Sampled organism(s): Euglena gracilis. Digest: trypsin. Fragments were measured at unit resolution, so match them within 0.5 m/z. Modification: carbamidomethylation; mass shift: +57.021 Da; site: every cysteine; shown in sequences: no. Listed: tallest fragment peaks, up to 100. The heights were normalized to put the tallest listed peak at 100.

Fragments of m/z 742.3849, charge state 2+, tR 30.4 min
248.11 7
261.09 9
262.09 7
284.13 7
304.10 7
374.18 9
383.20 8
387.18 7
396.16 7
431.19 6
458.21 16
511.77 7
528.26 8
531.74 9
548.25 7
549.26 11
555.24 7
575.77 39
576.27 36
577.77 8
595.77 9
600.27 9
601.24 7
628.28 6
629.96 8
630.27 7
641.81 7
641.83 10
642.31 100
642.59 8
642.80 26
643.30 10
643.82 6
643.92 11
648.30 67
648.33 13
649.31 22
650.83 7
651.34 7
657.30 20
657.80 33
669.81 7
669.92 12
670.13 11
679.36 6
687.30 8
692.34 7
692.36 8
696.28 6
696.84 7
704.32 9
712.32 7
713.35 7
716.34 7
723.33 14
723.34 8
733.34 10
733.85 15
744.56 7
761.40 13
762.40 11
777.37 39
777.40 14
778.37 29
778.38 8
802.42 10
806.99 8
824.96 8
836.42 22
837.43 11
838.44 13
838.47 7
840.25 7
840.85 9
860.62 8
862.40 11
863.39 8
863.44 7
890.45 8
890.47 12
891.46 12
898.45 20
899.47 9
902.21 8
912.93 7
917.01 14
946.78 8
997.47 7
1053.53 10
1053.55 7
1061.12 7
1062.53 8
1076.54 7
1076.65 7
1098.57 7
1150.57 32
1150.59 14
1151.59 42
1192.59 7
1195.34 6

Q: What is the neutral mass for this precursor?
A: The value is 1482.755 Da, the product of (m/z − 1.00728) and 2.

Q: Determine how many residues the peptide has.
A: Length: 12 residues.

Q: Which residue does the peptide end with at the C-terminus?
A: It is lysine (K).

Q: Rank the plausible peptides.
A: TVWAQHLPEQFK
How sure: 99%

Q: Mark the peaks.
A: 648.30 -> y5+, 761.40 -> y6+, 898.45 -> y7+, 549.26 -> y9++, 642.31 -> y10++, 387.18 -> b3+, 458.21 -> b4+, 723.33 -> b6+, 836.42 -> b7+, 1062.53 -> b9+, 531.74 -> b9++, 595.77 -> b10++, 630.27 -> y5-H2O+, 733.34 -> prec-H2O++, 837.43 -> b7+ iso1, 899.47 -> y7+ iso1

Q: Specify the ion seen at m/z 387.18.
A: The peak at m/z 387.18 is b3+: the first 3 residues (TVW), charge 1+.